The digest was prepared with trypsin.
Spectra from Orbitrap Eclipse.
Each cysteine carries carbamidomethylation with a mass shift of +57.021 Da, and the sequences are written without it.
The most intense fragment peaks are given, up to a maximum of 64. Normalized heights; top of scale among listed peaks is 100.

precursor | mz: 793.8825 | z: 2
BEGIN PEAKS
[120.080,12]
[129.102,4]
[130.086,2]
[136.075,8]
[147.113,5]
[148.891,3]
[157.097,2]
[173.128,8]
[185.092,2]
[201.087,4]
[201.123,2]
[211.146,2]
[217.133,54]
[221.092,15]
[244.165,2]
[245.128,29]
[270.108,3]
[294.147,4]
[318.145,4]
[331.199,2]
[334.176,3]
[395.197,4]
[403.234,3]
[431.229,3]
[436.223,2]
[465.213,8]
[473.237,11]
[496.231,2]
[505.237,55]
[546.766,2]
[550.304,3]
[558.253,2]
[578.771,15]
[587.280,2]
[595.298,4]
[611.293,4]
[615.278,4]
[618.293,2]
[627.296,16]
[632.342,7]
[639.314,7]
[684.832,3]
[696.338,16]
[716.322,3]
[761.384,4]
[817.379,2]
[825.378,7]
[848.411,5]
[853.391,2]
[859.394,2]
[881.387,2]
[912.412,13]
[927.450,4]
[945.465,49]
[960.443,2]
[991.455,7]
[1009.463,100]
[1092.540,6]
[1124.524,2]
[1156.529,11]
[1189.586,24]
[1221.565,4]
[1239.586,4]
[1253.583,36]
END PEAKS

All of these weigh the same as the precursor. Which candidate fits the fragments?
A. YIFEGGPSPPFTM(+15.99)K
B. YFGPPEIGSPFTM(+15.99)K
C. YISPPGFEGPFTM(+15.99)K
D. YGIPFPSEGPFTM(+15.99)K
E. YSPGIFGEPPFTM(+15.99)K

Answer: D

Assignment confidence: 0.99
Annotated peaks: y1 147.113, y2 294.147, y3 395.197, y5 639.314, y6 696.338, y7 825.378, y8 912.412, y9 1009.463, y9++ 505.237, y10 1156.529, y10++ 578.771, y11 1253.583, y11++ 627.296, b2 221.092, b3 334.176, b4 431.229, y1-H2O 129.102, y1-NH3 130.086, y3-CH4SO 331.199, y6-CH4SO 632.342, y7-CH4SO 761.384, y8-CH4SO 848.411, y9-CH4SO 945.465, y9-H2O 991.455, y9-CH4SO++ 473.237, y9-H2O++ 496.231, y10-CH4SO 1092.540, y11-CH4SO 1189.586, y11-CH4SO++ 595.298, y11-H2O++ 618.293, a4 403.234, PS-CO internal 157.097, PS internal 185.092, IP internal 211.146, PF-CO internal 217.133, PF internal 245.128, PFPSE internal 558.253, PFPSEG internal 615.278, F immonium 120.080, Y immonium 136.075